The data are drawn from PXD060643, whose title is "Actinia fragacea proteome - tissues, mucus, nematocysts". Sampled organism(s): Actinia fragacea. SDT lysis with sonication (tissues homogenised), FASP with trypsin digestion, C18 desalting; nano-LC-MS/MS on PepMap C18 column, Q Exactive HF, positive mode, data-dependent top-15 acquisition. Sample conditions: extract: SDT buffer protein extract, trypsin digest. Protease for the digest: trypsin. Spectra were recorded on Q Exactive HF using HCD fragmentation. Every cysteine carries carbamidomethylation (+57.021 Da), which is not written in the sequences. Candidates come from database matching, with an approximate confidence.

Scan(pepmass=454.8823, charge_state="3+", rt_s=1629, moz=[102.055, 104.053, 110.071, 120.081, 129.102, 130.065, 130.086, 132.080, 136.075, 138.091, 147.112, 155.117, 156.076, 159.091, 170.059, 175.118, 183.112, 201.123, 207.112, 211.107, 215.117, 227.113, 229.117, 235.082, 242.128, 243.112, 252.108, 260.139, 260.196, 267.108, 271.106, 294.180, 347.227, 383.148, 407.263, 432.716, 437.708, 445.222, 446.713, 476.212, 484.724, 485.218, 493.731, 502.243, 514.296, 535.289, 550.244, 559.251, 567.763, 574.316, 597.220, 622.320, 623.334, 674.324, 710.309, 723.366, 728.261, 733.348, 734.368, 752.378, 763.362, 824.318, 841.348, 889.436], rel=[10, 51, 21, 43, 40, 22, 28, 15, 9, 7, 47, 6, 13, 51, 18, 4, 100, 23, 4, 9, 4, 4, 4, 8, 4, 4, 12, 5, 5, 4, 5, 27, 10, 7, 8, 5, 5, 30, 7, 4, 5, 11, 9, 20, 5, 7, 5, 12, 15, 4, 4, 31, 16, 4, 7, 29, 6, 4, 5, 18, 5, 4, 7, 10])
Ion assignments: 147.112 = y1+ +K, 294.180 = y2+ +F, 407.263 = y3+ +L, 623.334 = y5+ +SE, 752.378 = y6+ +E, 889.436 = y7+ +H, 445.222 = y7++, 502.243 = y8++ +N, 567.763 = y9++ +M, 229.117 = b2+ +EV, 129.102 = y1-H2O+, 130.086 = y1-NH3+, 734.368 = y6-H2O+, 493.731 = y8-NH3++, 559.251 = y9-NH3++, 211.107 = b2-H2O+, 102.055 = a1+, 201.123 = a2+, 252.108 = int(NH), 267.108 = int(HE), 383.148 = int(MNH), 104.053 = imm(M), 110.071 = imm(H), 120.081 = imm(F)
Possible sequences:
1. EVMNHESELFK, very high, 99%
Modified residues: none
Calculated mass: 1361.6286 Da
Precursor error: -2.6 ppm
Share of listed intensity explained: 51%
Cleavages seen: 8 of 10
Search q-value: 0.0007
Precursor neutral mass: 1361.625 Da
Likely co-fragmented peptide: WTSGMSIK (2+, m/z 455.23): 260.196 = y2+, 347.227 = y3+, 535.289 = y5+, 622.320 = y6+, 723.366 = y7+